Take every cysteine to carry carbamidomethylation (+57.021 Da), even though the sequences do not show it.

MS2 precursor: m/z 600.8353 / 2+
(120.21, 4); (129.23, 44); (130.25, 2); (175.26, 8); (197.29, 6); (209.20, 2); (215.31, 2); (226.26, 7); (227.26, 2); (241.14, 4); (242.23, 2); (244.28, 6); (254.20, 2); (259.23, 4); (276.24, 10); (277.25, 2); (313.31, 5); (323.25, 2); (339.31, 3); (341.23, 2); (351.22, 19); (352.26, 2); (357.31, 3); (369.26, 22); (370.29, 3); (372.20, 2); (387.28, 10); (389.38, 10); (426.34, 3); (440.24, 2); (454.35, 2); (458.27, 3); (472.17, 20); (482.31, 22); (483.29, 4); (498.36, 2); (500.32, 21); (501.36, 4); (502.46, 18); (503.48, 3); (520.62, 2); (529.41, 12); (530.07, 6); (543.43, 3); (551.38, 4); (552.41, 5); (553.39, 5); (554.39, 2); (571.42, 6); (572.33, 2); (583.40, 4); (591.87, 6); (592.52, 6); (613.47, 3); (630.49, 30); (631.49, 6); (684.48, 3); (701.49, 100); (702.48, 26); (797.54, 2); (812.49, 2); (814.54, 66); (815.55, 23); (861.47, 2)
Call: (fo)-DDKLAQLITR
How sure: 0.80
Peak annotations:
y_6 701.49
y_7 814.54
y_5 630.49
y_6 iso1 702.48
y_7 iso1 815.55
b_4-H2O 482.31
b_3-H2O 369.26
b_4 500.32
y_8^2+ 472.17
y_6^2+ 351.22
y_4 502.46
y_9^2+ 529.41
b_3 387.28
y_3 389.38
y_2 276.24
y_1 175.26
b_5 571.42
y_5 iso1 631.49
b_2-H2O 241.14
b_4 iso1 501.36
y_5-NH3 613.47
y_4 iso1 503.48
y_6-NH3 684.48
y_7-NH3 797.54
b_7 812.49
b_5 iso1 572.33

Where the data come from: The sample is from Homo sapiens. Sample details: material: skeletal muscle biopsy; clinical group: healthy (no neuromuscular disorder); extract: whole tissue protein lysate, tryptic digest. Protease: trypsin. The instrument was Orbitrap Fusion Lumos, and the fragmentation method was HCD. Expect fragment mass errors of up to 0.5 m/z.